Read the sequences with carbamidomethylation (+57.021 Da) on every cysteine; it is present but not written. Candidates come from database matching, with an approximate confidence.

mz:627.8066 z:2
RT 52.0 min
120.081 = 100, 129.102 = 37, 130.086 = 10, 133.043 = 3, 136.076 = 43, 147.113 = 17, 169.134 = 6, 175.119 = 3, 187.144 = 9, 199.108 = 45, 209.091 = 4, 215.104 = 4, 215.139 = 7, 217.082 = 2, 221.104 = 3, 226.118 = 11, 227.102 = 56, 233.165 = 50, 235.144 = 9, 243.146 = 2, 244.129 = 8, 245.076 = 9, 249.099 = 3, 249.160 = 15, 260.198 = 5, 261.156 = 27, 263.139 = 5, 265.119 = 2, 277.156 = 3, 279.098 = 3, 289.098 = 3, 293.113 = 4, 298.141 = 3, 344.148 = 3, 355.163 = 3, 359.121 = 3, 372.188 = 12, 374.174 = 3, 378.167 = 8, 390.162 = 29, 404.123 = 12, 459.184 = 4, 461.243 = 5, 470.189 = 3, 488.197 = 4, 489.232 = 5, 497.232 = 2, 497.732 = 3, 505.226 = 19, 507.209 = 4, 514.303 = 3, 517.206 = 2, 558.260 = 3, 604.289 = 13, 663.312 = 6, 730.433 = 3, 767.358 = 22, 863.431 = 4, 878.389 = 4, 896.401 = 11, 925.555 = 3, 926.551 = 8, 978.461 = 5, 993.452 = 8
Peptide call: FLPEYVDENK selected as M+1 (good, 90%); LYDSICQDIK (speculative, 5%)
Mods: none
Elemental formula: C58H84N12O19
Monoisotopic mass: 1252.5976 Da
Bonds covered: 7 of 9
Observed mass: 1253.599 Da (M+1 peak)
Peak assignments (first sequence): 120.081 imm(F), 227.102 internal PE, 233.165 a2, 199.108 internal PE-CO, 136.076 imm(Y), 129.102 y1-H2O, 261.156 b2, 767.358 y6, 505.226 y4, 147.113 y1, 604.289 y5, 372.188 y3-H2O, 896.401 y7, 130.086 y1-NH3, 245.076 internal DE, 235.144 internal YV-CO, 378.167 internal YVD, 993.452 b8, 244.129 y2-NH3, 489.232 internal PEYV, 263.139 internal YV, 293.113 internal EY, 878.389 y7-H2O, 488.197 y4-NH3, 215.104 internal VD, 209.091 internal PE-H2O, 507.209 internal EYVD, 359.121 internal DEN, 497.732 y8²⁺ M+1, 344.148 internal VDE, 497.232 y8²⁺, 265.119 internal EY-CO, 243.146 b2-H2O, 217.082 internal DE-CO

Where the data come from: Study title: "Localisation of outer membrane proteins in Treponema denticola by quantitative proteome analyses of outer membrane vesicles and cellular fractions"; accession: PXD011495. Organism: Treponema denticola ATCC 35405. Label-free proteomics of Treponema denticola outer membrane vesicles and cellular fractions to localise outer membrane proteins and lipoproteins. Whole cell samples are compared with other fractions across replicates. The sample: strain: ATCC 35405. The enzyme used for digestion was trypsin. The mass spectrometer was Q Exactive.